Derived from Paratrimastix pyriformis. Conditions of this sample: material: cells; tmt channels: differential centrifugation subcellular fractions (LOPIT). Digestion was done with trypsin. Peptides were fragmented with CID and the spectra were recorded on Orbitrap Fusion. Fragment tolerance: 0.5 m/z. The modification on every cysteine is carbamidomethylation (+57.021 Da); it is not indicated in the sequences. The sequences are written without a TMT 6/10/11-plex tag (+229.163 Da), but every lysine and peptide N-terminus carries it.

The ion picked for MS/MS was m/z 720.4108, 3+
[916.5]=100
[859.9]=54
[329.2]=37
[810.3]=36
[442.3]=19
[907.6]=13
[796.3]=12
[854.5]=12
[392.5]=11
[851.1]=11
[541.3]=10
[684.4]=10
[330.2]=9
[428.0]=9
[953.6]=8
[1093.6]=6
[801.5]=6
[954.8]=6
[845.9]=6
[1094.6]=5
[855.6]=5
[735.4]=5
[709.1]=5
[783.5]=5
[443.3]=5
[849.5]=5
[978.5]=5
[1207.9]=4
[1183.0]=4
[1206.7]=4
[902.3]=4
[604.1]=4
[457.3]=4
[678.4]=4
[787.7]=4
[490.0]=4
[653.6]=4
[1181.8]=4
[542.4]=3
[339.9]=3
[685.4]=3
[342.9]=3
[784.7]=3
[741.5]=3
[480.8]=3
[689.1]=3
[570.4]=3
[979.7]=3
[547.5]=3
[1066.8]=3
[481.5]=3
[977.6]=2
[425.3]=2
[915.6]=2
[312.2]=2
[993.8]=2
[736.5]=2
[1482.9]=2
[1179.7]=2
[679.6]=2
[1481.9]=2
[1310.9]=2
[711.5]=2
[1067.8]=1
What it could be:
  VQINVAVLDENGHVIPGR: very high, 99%
Modifications: only the fixed ones
Error: +2.0 ppm
Intensity explained: 79%
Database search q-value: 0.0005
Protein: 40S ribosomal protein S21 (PAPYR_6997, A0ABQ8UJA5)
Location: 29-46
Neutral mass: 2158.211 Da
Specificity: one end was not made by the enzyme
Residues whose order the peaks leave open: V1-Q2, I15-R18
What each peak is:
  442.3 y4
  541.3 y5
  678.4 y6
  339.9 y6++
  735.4 y7
  849.5 y8
  978.5 y9
  490.0 y9++
  1093.6 y10
  547.5 y10++
  1206.7 y11
  604.1 y11++
  653.6 y12++
  457.3 b2
  570.4 b3
  684.4 b4
  783.5 b5
  392.5 b5++
  854.5 b6
  428.0 b6++
  953.6 b7
  1066.8 b8
  1181.8 b9
  1310.9 b10
  1481.9 b12
  741.5 b12++
  810.3 b13++
  859.9 b14++
  312.2 y3-NH3
  480.8 y9-H2O++
  329.2 b1 or y3
  916.5 y17++ or b15++
  443.3 y4 M+1
  679.6 y6 M+1
  685.4 b4 M+1
  736.5 y7 M+1
  855.6 b6 M+1
  954.8 b7 M+1
  1067.8 b8 M+1
  1094.6 y10 M+1